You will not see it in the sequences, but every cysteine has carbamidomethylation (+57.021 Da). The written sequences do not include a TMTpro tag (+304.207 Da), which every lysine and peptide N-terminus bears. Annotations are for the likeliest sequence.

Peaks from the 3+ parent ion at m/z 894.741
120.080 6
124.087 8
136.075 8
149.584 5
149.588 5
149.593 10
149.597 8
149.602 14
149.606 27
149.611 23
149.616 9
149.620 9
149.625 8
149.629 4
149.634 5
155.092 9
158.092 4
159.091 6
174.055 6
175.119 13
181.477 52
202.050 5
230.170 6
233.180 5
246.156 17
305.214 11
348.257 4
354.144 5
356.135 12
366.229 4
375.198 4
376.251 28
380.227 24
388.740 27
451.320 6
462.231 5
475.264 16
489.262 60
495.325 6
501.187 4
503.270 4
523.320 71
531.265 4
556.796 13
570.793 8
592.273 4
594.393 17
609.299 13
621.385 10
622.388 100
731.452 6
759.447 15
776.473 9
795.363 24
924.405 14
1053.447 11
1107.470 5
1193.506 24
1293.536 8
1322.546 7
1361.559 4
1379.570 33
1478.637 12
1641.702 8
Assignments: 120.08 is immonium F, 136.08 is immonium Y, 158.09 is y1-NH3, 159.09 is immonium W, 175.12 is y1, 246.16 is y2, 305.21 is cleaved tag, 348.26 is a1, 356.14 is int HW[Dioxidation], 375.20 is y3, 376.25 is b1, 380.23 is b4 2+, 462.23 is y4, 489.26 is b5 2+, 495.33 is a2, 523.32 is b2, 570.79 is b6 2+, 592.27 is y5-NH3, 594.39 is a3, 609.30 is y5, 622.39 is b3, 731.45 is a4, 759.45 is b4, 795.36 is y7, 924.41 is y8, 1053.45 is y9, 1193.51 is y11-CH4SO, 1322.55 is y12-CH4SO, 1379.57 is y13-CH4SO, 1478.64 is y14-CH4SO, 1641.70 is y15-CH4SO
Proposed peptide: AFVHW[Dioxidation]YVGEGM[Oxidation]EEGEFSEAR
Confidence in the match: 90%
Formula: C113[13C]7H169N27[15N]2O39S | Calculated monoisotopic mass: 2681.2029 Da | Intensity explained: 63% | Cleavages seen: 14 of 19 | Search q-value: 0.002 | Neutral mass: 2681.201 Da | Residues whose order the peaks leave open: V7-M11, G14-E15

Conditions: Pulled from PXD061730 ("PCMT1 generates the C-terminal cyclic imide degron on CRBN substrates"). The study's record names Homo sapiens and Mus musculus. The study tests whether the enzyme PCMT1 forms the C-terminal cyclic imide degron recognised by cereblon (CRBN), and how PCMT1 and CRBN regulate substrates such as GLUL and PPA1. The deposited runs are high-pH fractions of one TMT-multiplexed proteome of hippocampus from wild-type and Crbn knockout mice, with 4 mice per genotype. Sample conditions: run type: fraction series; material: hippocampus; tmt channels: wild type and Crbn knockout mice (4 each); fraction: 7. Enzyme: trypsin. Peptides were fragmented with HCD and the spectra were recorded on Orbitrap Eclipse.